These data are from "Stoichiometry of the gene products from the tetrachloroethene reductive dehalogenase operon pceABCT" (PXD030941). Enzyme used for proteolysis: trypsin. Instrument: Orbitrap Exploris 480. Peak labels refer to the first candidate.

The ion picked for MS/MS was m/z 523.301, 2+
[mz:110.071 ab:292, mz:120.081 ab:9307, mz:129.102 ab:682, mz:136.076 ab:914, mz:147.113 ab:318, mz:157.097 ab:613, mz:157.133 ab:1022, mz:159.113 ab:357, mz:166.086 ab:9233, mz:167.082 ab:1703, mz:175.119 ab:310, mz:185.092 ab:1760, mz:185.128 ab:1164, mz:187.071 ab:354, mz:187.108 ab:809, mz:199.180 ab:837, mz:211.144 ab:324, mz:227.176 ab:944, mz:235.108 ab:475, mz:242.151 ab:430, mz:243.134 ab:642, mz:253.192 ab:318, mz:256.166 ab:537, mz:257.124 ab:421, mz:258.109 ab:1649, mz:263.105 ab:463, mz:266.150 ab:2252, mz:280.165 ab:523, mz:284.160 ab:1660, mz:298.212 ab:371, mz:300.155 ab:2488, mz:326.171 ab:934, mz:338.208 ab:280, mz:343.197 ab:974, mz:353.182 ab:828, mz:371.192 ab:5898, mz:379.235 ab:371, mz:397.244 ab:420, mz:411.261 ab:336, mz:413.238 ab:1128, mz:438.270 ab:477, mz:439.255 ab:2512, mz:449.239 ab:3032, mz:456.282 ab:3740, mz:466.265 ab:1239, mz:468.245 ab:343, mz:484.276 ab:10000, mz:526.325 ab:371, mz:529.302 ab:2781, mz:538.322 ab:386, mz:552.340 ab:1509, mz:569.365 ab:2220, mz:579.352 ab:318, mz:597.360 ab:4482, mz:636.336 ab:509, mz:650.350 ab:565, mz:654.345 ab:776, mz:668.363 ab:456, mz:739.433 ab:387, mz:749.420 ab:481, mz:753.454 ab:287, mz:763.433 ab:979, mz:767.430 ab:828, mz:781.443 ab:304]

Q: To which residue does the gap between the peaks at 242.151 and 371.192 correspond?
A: With a residue mass of 129.043, glutamate (E) matches the gap of 129.041.

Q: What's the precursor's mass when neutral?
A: Computed: 1044.587 Da. Method: (m/z − 1.00728) × 2.

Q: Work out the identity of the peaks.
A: 166.086 y1 +F | 449.239 y4 +PSV | 185.128 b2 +IA | 242.151 b3 +G | 371.192 b4 +E | 484.276 b5 +L | 597.360 b6 +L | 781.443 b8 +PS | 353.182 b4-H2O | 466.265 b5-H2O | 579.352 b6-H2O | 763.433 b8-H2O | 157.133 a2 | 343.197 a4 | 456.282 a5 | 569.365 a6 | 753.454 a8 | 157.097 int PS-CO | 159.113 int SV-CO | 167.082 int PS-H2O | 185.092 int PS | 187.071 int GE | 187.108 int SV | 199.180 int LL-CO | 211.144 int LP | 227.176 int LL | 243.134 int EL | 258.109 int AGE | 266.150 int PSV-H2O | 284.160 int PSV | 300.155 int GEL | 397.244 int LPSV | 411.261 int LLPS | 413.238 int GELL | 120.081 imm. F

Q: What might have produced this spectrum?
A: IAGELLPSVF
ID confidence: almost certain

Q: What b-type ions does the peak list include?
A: b2, b3, b4, b5, b6 and b8.

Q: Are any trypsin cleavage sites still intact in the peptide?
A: No missed cleavages.

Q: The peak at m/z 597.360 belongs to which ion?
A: The identity of the m/z 597.360 peak is b6: the first 6 residues (IAGELL), charge 1+.